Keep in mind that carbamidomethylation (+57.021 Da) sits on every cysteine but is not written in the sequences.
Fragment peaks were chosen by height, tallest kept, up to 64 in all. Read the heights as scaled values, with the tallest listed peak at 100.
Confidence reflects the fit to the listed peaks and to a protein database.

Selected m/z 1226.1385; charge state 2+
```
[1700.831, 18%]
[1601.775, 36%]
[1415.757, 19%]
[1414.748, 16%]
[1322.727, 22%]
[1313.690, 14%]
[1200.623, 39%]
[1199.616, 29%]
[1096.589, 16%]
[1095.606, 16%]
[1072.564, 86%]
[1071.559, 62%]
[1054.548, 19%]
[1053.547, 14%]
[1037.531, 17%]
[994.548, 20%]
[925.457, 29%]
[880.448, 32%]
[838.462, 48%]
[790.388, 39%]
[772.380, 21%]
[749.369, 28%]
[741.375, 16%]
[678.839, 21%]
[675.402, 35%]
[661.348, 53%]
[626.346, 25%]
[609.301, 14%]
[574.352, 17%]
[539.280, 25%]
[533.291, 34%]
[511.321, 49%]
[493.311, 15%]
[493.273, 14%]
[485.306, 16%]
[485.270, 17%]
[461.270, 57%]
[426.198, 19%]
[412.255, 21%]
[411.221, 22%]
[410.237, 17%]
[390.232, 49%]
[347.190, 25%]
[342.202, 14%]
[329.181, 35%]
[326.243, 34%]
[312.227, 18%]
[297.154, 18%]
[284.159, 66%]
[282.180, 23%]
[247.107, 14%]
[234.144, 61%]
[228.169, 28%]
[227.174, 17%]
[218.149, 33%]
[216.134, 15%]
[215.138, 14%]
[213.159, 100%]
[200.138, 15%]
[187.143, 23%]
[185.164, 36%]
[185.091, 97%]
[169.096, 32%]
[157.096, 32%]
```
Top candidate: [Delta:H(2)C(2)]-SAVKVDDTTWNLTGVYTIAGVSK
Confidence: 75%
Close rivals: n/a
Annotation: 234.144 y2, 390.232 y4, 461.270 y5, 574.352 y6, 675.402 y7, 838.462 y8, 994.548 y10, 1095.606 y11, 1322.727 y13, 185.091 b2, 284.159 b3, 412.255 b4, 511.321 b5, 626.346 b6, 741.375 b7, 678.839 b12++, 216.134 y2-H2O, 493.311 b5-H2O, 925.457 b9-H2O, 749.369 b14-NH3++, 157.096 a2, 329.181 NLT internal

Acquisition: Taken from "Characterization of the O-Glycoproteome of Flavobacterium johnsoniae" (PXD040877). This one is from Flavobacterium johnsoniae UW101. Enzymatic digestion was performed using trypsin. The instrument used was Orbitrap Fusion Lumos.